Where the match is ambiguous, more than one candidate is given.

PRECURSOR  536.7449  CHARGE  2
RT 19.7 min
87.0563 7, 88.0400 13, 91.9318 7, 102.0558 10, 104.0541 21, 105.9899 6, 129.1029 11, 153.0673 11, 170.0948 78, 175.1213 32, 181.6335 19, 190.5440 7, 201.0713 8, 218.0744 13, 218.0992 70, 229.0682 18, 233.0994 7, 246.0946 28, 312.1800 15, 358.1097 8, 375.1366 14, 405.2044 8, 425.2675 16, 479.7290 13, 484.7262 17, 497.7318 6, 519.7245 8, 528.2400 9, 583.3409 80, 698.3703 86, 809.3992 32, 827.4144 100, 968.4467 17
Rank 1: NMEDGTLHR
Match probability: 0.99
Competing matches: none
Mods: none; Theoretical neutral mass: 1071.4767 Da; Precursor error: -1.4 ppm; Matched intensity: 73%; Backbone bonds with an ion: 7 of 8; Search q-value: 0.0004; Precursor neutral mass: 1071.475 Da; Termini: one end was not made by the enzyme; Order not fixed by the main ion series: G5-T6
Assignments: 175.1213 y1; 312.1800 y2; 425.2675 y3; 583.3409 y5; 698.3703 y6; 827.4144 y7; 479.7290 y8++; 246.0946 b2; 375.1366 b3; 809.3992 y7-H2O; 405.2044 y7-H2O++; 229.0682 b2-NH3; 358.1097 b3-NH3; 87.0563 a1; 218.0992 a2; 528.2400 p-NH3++; 88.0400 immonium D; 102.0558 immonium E; 104.0541 immonium M

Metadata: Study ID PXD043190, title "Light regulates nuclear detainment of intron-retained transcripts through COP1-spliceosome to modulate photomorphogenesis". Derived from Arabidopsis thaliana. Recorded for this sample: genotype: DCS2 overexpression (YFP tag); treatment: immunoprecipitation bait DCS2 (YFP tag). Proteolysis: trypsin. Fragmentation was carried out by HCD, with Orbitrap Fusion as the instrument.